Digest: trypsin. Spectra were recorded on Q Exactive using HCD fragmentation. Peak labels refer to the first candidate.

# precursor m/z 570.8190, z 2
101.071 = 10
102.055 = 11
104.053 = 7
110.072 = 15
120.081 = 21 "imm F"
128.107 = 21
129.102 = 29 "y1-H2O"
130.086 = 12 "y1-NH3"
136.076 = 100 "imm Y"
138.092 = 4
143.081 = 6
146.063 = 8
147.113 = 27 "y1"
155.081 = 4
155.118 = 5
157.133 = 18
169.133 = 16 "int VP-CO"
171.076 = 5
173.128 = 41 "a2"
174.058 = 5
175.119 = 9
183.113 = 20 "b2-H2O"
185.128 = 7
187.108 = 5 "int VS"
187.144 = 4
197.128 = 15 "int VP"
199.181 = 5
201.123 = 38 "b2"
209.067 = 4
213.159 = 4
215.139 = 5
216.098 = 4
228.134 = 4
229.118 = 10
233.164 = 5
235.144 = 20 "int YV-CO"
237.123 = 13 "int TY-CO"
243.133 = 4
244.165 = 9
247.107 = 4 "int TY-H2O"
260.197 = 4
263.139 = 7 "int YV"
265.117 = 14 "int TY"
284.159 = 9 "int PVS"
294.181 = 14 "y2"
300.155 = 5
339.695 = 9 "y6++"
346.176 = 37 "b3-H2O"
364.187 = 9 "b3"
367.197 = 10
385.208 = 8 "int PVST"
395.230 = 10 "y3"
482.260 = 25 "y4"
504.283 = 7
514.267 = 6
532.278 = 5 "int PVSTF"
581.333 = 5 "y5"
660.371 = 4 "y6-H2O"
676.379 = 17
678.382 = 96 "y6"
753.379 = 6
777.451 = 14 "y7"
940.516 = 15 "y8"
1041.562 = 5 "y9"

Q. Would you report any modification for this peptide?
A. Modifications to report: none.

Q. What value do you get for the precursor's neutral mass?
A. 1139.623 Da [(m/z − 1.00728) × 2].

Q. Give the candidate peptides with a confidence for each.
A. VTYVPVSTFK
Match confidence: near certain
Alternatives: none

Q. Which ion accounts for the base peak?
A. The ion at m/z 136.076 is imm Y, corresponding to the immonium ion of tyrosine.

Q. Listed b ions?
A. b2 and b3.

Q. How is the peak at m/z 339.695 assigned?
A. The peak at m/z 339.695 is the ion y6++, which here means the last 6 residues (PVSTFK), charge 2+.